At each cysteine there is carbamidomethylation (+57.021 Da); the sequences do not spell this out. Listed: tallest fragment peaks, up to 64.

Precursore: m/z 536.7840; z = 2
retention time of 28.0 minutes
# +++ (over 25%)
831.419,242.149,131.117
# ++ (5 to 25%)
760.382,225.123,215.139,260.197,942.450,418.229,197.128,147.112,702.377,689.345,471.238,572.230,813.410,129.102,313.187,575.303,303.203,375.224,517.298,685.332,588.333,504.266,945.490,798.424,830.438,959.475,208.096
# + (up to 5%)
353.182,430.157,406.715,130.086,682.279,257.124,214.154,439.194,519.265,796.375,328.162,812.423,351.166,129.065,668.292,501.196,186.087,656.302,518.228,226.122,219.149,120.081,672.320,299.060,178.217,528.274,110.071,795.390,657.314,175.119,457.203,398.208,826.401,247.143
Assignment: LQAANAEDIK (almost certain, 99%)
Mods: none | Elemental formula: C45H77N13O17 | Theoretical neutral mass: 1071.5560 Da | Precursor mass error: -2.4 ppm | Source protein: Nucleobindin-1 (NUCB1, Q02818) | Position in protein: 72-81 | Neutral mass: 1071.553 Da | Order taken from the database: none
Peak labels: 147.112 [y1], 260.197 [y2], 375.224 [y3], 504.266 [y4], 575.303 [y5], 689.345 [y6], 760.382 [y7], 831.419 [y8], 959.475 [y9], 242.149 [b2], 313.187 [b3], 129.102 [y1-18], 130.086 [y1-17], 672.320 [y6-17], 813.410 [y8-18], 942.450 [y9-17], 471.238 [y9-18^2], 225.123 [b2-17], 214.154 [a2], 528.274 [parent-17^2], 186.087 [AN internal], 257.124 [AAN internal], 328.162 [AANA internal], 430.157 [NAED internal]

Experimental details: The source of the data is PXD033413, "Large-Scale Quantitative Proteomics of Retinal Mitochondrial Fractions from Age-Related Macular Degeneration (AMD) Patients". organism=Homo sapiens. The sample: material: retinal pigment epithelium, organelle-enriched fraction; clinical group: early AMD (Minnesota Grading System stage 2). Digestion of the proteins employed trypsin. Spectra were acquired on Orbitrap Fusion Lumos.